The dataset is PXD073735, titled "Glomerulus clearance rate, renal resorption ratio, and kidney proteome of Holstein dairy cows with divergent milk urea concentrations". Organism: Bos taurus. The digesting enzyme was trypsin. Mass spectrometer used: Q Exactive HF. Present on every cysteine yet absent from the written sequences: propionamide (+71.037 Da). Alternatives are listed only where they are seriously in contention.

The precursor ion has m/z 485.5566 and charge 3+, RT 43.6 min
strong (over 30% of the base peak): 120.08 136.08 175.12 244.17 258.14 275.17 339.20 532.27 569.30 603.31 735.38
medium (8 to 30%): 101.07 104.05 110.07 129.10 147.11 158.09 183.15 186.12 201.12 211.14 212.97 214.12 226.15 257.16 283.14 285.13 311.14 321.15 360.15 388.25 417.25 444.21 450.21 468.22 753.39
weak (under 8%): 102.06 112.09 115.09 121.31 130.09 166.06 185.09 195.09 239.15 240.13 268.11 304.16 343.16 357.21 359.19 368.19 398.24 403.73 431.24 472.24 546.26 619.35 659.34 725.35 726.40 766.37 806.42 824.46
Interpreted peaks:
| m/z | ion |
|---|---|
| 175.12 | y1 +R |
| 304.16 | y2 +E |
| 417.25 | y3 +I |
| 532.27 | y4 +D |
| 603.31 | y5 +A |
| 766.37 | y6 +Y |
| 214.12 | b2 +NV |
| 343.16 | b3 +E |
| 444.21 | b4 +T |
| 158.09 | y1-NH3 |
| 186.12 | a2 |
| 102.06 | immonium E |
| 104.05 | immonium M |
| 112.09 | immonium R-NH3 |
| 136.08 | immonium Y |
Candidates, best first:
#1 NVETMNYADIER (confidence 99%)
Modified residues: none
Matched intensity: 32%
Backbone bonds with an ion: 9 of 11
Protein: Dihydrolipoyllysine-residue succinyltransferase component of 2-oxoglutarate dehydrogenase complex, mitochondrial (DLST, P11179)
Protein positions: 336-347
Organism: Bos taurus
Precursor neutral mass: 1453.648 Da